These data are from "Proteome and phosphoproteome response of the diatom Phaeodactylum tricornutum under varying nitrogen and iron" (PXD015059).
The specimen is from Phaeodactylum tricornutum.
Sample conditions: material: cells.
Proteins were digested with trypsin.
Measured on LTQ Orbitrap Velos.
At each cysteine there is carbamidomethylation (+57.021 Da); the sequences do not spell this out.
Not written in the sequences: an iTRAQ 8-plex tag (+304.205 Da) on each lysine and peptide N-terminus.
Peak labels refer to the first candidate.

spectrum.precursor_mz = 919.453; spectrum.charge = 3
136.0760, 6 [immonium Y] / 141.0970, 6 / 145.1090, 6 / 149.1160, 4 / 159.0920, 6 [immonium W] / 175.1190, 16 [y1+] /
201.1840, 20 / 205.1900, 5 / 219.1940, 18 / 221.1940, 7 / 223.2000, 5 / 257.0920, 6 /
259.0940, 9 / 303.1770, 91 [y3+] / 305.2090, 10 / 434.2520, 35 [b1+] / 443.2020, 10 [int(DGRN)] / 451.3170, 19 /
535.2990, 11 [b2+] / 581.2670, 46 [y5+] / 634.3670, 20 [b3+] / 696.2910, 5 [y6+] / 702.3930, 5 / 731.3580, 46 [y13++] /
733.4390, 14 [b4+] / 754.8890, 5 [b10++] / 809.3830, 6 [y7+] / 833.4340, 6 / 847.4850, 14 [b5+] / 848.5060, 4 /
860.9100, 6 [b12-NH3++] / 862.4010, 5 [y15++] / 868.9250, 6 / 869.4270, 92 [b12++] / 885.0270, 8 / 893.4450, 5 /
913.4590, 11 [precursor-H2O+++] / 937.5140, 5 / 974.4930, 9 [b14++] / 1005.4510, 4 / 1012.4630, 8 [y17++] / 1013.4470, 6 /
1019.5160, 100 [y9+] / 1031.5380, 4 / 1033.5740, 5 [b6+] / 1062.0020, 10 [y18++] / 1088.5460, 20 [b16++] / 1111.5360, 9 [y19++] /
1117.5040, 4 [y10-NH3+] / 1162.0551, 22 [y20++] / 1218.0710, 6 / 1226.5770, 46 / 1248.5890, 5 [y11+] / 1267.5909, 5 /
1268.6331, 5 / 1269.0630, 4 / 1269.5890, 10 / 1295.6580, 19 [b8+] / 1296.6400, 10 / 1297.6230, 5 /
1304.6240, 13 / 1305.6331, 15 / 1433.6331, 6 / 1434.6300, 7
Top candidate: ETVVNWFDGRNDPILDYDGAR, very high, 99%
Modifications: only the fixed ones
Monoisotopic mass: 2755.3509 Da
Explained intensity: 69%
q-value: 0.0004
Taxon: Phaeodactylum tricornutum
Precursor neutral mass: 2755.337 Da